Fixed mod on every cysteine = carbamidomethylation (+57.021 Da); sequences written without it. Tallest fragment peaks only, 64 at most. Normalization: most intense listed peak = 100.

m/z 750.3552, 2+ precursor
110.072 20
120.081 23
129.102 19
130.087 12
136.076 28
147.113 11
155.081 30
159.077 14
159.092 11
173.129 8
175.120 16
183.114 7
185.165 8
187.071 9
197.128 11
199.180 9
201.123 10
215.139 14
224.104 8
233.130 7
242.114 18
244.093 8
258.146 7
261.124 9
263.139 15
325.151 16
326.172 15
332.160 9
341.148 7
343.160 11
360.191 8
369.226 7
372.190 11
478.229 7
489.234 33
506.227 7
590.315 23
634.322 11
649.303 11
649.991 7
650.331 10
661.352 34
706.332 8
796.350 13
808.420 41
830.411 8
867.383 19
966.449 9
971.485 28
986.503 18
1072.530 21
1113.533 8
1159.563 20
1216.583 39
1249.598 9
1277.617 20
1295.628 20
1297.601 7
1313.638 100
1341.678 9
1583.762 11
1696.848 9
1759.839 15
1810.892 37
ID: DAPGSTYFASLS[Formyl]QK
Reliability: moderate
Alternative assignments: DAPGSTYFAS[Formyl]LSQK (very weak)
Source protein: Band 7 domain-containing protein (SMACR_07504, A0A8S8ZGI3)
Protein positions: 203-216
Organism: Sordaria macrospora
Observed mass: 1498.696 Da
Marked peaks (first sequence):
120.08 Imm-F
129.10 y1-H2O
130.09 y1-NH3
136.08 Imm-Y
147.11 y1
155.08 int(PG)
159.08 a2
173.13 int(SL-CO)
183.11 int(SL-H2O)
187.07 b2
201.12 int(SL)
224.10 int(PGS-H2O)
242.11 int(PGS)
244.09 int(S[Formyl]Q)
258.15 y2-NH3
341.15 b4
343.16 int(PGST)
372.19 y3-H2O
506.23 int(PGSTY)
590.32 y5
661.35 y6
808.42 y7
971.49 y8
1072.53 y9
1159.56 y10
1216.58 y11
1295.63 y12-H2O
1313.64 y12

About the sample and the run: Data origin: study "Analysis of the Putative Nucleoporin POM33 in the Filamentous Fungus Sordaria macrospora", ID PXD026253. The sample was sourced from Sordaria macrospora. Recorded for this sample: material: mycelium; medium: biomalt maize medium (BMM), liquid; time: 3 days growth; extract: anti-TagRFP-T pulldown, in-gel tryptic digest. Enzyme used for proteolysis: trypsin. Source instrument: Q Exactive HF. Multiply charged fragments may be listed at their singly charged m/z, since the data were charge-deconvoluted.